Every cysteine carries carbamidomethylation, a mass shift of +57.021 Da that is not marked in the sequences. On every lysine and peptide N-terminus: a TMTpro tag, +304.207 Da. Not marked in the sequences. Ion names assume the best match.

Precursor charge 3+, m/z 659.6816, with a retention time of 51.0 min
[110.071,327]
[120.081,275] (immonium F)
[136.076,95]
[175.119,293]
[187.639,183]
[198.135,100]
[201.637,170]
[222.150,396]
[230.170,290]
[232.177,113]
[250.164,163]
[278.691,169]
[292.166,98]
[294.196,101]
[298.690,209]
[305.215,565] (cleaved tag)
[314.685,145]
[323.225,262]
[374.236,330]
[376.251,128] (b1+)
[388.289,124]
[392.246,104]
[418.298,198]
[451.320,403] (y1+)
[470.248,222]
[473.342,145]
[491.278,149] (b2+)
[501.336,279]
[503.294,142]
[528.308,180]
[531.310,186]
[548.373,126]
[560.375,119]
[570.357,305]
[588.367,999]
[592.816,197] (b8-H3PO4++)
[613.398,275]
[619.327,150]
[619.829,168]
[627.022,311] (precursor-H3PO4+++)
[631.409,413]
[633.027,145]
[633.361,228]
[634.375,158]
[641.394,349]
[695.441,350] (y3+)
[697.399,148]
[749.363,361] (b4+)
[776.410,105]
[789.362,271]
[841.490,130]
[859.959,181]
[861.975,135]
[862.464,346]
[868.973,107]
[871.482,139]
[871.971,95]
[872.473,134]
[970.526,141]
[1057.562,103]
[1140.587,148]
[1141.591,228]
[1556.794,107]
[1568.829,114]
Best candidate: ADEEIPRS[+79.9663]PFK, probability 0.80; something else, probability 0.20

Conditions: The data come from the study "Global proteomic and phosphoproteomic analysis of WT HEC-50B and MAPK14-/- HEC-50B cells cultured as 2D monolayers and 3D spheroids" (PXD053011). In terms of species, the sample is from Homo sapiens. Experimental condition: strain: HEC-50B; material: cells; time: 12 days culture; extract: phosphopeptides (Fe-NTA enrichment); mixed conditions: wild type and MAPK14 knockout, 2D monolayer and 3D spheroid; fraction: 4. Proteins were proteolysed with trypsin. Measured on Orbitrap Exploris 480 (HCD).